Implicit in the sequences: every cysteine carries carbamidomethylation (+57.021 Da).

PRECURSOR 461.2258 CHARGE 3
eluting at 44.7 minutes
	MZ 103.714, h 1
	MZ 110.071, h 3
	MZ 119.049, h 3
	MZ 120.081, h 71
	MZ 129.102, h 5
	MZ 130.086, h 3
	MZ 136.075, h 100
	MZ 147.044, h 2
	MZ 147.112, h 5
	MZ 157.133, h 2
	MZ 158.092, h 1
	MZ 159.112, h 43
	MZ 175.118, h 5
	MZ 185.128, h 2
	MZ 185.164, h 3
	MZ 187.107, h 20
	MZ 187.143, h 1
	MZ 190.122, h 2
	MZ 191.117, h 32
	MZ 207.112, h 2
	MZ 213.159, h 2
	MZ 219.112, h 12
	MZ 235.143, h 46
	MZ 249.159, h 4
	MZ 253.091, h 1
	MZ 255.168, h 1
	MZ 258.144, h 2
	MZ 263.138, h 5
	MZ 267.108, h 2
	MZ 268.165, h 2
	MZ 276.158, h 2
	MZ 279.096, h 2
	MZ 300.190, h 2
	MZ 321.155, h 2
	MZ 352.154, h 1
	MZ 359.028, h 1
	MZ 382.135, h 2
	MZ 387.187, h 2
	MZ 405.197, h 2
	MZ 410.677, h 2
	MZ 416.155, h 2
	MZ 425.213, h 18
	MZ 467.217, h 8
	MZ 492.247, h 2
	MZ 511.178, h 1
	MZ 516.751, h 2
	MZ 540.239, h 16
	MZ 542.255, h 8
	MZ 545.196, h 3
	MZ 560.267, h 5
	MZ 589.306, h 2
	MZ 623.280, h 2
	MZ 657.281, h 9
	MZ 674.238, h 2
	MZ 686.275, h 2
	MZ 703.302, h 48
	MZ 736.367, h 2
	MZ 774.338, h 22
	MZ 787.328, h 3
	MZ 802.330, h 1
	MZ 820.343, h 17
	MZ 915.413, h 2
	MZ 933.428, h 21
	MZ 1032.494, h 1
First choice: YVSVLYDHEEK - secure
PTMs: none
Chemical formula: C63H92N14O21
Monoisotopic mass: 1380.6561 Da
Mass error: -0.4 ppm
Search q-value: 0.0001
Protein: Uncharacterized protein (AXG93_638s1410, A0A176W6R4)
Residues: 111-121
Taxon: Marchantia polymorpha
Order not shown by the fragments: Y1-V2
Assigned peaks: 136.075 imm Y, 235.143 a2, 159.112 VS-CO internal, 933.428 y7, 187.107 VS internal, 820.343 y6, 657.281 y5, 542.255 y4, 467.217 y7++, 129.102 y1-H2O, 147.112 y1, 263.138 b2, 560.267 y9++, 185.164 VL-CO internal, 545.196 YDHE internal, 130.086 y1-NH3, 110.071 imm H, 300.190 SVL internal, 387.187 y3-H2O, 276.158 y2, 516.751 y8++, 382.135 DHE internal, 915.413 y7-H2O, 405.197 y3, 416.155 YDH internal, 258.144 y2-H2O, 279.096 YD internal, 410.677 y6++, 213.159 VL internal, 267.108 HE internal, 802.330 y6-H2O, 253.091 DH internal, 1032.494 y8, 511.178 DHEE internal
Probably mixed in: FAYDSYR [z=2] - 175.118 y1, 219.112 b2, 425.213 y3, 540.239 y4, 703.302 y5, 774.338 y6

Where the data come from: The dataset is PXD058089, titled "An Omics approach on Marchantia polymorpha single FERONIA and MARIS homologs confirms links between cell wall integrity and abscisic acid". The sample material stems from Marchantia polymorpha. Thalli with rhizoids ground, urea/DTT extraction, chloroform-methanol precipitation, trypsin digest; pooled library SCX StageTip fractionation; EASY-nLC 1200 C18 nanoLC, Q Exactive Plus, data-dependent Top15 HCD. The sample: run type: fraction series; material: thallus with rhizoids; pooled conditions: Tak-1, Tak-2, Mpfer-1, Mpmri-1; extract: strong cation exchange fractionation; fraction: SCX fraction 7. Protease for the digest: trypsin. The mass spectrometer used was Q Exactive Plus, with HCD as the fragmentation method.